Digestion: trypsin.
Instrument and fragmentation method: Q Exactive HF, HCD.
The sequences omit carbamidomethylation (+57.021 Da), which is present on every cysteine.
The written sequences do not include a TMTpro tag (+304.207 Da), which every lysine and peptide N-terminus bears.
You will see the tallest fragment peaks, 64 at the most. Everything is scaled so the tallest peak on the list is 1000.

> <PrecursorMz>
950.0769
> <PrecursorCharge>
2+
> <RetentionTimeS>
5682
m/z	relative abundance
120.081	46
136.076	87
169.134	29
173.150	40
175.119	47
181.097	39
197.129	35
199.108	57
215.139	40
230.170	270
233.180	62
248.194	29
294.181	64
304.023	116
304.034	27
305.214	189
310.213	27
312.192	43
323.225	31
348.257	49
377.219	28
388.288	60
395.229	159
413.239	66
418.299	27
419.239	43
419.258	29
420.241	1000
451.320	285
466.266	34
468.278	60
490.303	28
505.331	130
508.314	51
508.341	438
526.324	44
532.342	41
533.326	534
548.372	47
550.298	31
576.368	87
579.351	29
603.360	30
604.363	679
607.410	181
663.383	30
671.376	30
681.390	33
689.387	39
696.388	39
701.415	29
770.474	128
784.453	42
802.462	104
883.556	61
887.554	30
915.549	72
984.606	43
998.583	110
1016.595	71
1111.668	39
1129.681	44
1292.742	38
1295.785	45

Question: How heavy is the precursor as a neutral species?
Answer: With 1.00728 as the proton mass, (m/z − 1.00728) × 2 = 1898.139 Da.

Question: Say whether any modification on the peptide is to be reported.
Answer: No, none to report.

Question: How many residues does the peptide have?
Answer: A total of 12 residues.

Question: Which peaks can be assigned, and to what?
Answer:
* 451.320 = y(1) +K
* 508.341 = y(2) +G
* 607.410 = y(3) +V
* 770.474 = y(4) +Y
* 883.556 = y(5) +L
* 984.606 = y(6) +T
* 1295.785 = y(9) +PTL
* 420.241 = b(1) +D
* 533.326 = b(2) +I
* 604.363 = b(3) +A
* 701.415 = b(4) +P
* 802.462 = b(5) +T
* 915.549 = b(6) +L
* 1016.595 = b(7) +T
* 1129.681 = b(8) +L
* 1292.742 = b(9) +Y
* 784.453 = b(5)-18
* 998.583 = b(7)-18
* 1111.668 = b(8)-18
* 505.331 = a(2)
* 576.368 = a(3)
* 887.554 = a(6)
* 181.097 = int. PT-18
* 197.129 = int. TL-18
* 199.108 = int. PT
* 215.139 = int. TL
* 294.181 = int. PTL-18
* 312.192 = int. PTL
* 413.239 = int. PTLT
* 526.324 = int. PTLTL
* 689.387 = int. PTLTLY
* 136.076 = Y immonium
* 305.214 = whole tag

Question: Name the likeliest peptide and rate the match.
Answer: DIAPTLTLYVGK
Chance of being right: 0.99

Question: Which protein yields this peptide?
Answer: Haptoglobin (Hp, P06866), residues 157 to 168.

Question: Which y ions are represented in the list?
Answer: y1, y2, y3, y4, y5, y6 and y9.

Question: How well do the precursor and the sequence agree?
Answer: The calculated m/z is 950.0760, so the error is +1.0 ppm.